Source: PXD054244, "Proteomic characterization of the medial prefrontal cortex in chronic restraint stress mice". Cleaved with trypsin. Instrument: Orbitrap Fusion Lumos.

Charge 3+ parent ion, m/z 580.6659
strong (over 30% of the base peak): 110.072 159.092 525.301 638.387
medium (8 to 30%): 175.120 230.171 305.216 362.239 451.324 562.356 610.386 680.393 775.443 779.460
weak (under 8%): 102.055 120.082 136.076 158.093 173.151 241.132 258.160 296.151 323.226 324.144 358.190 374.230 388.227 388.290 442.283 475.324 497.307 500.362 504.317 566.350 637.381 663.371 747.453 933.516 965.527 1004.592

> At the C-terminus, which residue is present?
Lysine (K)

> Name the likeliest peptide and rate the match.
[+304.2071]-GYLHWVNDK[+304.2071]
Certainty: 99%

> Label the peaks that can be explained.
y1 (451.324), y2 (566.350), y3 (680.393), y4 (779.460), b1 (362.239), b2 (525.301), b3 (638.387), b4 (775.443), b4^2 (388.227), y3-NH3 (663.371), a2 (497.307), a3 (610.386), a4 (747.453), internal-HW-CO (296.151), internal-HW (324.144), imm H (110.072), imm Y (136.076), imm W (159.092), cleaved tag (305.216)

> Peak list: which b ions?
b1, b2, b3 and b4.

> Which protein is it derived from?
Phosphatidate phosphatase LPIN2 (Lpin2, Q99PI5), residues 743 to 751.

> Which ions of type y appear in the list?
y1, y2, y3 and y4.

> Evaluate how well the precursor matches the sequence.
The m/z should be 580.6623 in theory, so the error is +6.1 ppm.